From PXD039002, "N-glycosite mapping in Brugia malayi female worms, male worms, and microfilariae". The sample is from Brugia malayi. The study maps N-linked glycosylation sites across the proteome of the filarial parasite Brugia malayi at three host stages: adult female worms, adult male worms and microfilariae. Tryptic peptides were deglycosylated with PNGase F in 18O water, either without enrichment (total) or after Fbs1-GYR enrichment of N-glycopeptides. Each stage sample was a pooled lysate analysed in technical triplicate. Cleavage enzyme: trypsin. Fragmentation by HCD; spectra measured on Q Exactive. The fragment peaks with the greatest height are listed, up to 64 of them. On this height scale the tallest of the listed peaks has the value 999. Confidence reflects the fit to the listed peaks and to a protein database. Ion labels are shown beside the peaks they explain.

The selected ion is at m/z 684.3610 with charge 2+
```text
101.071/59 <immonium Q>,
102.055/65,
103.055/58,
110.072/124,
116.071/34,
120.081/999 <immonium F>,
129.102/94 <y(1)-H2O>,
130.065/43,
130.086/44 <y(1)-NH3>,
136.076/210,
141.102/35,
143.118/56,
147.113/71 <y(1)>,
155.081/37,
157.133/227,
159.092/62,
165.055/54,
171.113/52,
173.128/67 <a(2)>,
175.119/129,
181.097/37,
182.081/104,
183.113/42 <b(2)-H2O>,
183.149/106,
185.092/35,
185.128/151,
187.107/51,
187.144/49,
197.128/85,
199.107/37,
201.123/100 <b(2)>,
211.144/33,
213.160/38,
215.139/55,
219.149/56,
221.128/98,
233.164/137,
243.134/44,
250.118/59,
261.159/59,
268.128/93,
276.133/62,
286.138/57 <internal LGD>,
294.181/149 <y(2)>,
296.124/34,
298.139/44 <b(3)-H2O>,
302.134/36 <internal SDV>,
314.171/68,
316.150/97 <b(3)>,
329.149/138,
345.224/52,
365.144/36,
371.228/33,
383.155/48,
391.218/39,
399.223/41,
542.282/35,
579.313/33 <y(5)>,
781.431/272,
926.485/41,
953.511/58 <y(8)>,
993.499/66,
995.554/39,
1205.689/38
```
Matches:
- ISDVFQVLGDFK (99%)
Formula: C64H98N14O19 | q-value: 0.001 | Order not shown by the fragments: I1-S2, F5-V7, L8-D10